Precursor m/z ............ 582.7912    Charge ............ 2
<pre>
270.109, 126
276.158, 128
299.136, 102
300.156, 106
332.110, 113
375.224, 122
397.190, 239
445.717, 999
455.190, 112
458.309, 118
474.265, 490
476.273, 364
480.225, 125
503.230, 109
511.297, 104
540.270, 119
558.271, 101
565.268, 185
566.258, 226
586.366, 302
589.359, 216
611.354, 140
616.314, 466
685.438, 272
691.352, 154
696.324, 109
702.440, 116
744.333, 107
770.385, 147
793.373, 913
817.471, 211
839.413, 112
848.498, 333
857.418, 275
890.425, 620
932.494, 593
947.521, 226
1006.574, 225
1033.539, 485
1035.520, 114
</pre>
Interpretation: MTDDLITVEK
Certainty: high
Monoisotopic mass: 1163.5744 Da
Intensity explained: 23%
Observed mass: 1163.568 Da
Assignments:
* 276.158 = y2+
* 375.224 = y3+
* 476.273 = y4+
* 589.359 = y5+
* 702.440 = y6+
* 817.471 = y7+
* 932.494 = y8+
* 1033.539 = y9+
* 332.110 = int(TDD)
Probable second peptide in the scan: GMKGELPGSPPDFEASK (3+, m/z 582.95): b5+ 503.230, b6+ 616.314, y6+ 696.324, b8+ 770.385, y7+ 793.373, b9+ 857.418, y8+ 890.425

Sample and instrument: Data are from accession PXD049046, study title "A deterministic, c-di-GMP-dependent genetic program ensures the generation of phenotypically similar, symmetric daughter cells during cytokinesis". Sample from Myxococcus xanthus. Recorded for this sample: material: cells; treatment: biotin 100 µM and cephalexin 35 µg/ml; time: 4 h; medium: 1% CTT liquid medium; extract: streptavidin enrichment of biotinylated proteins, on-bead tryptic digest. Digestion: trypsin. The instrument was Orbitrap Exploris 480, and the fragmentation method was HCD.